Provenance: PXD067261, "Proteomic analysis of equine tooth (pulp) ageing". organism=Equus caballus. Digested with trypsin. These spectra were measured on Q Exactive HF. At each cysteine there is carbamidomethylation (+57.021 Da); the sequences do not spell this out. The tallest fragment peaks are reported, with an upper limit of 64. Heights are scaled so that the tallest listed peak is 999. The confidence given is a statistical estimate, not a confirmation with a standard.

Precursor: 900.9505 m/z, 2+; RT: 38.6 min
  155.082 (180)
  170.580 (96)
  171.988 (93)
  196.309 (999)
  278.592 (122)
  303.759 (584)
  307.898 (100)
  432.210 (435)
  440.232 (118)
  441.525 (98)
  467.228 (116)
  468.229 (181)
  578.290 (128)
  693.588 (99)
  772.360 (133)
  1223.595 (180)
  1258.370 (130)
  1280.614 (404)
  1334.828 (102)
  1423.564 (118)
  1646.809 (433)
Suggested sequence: GPP[Oxidation]GPVGPP[Oxidation]GLAGPP[Oxidation]GESGR, 0.30
Measured neutral mass: 1799.886 Da
Peak labels:
772.36	y(8)
1223.60	y(13)
1280.61	y(14)
1646.81	y(18)
155.08	b(2)
578.29	b(7)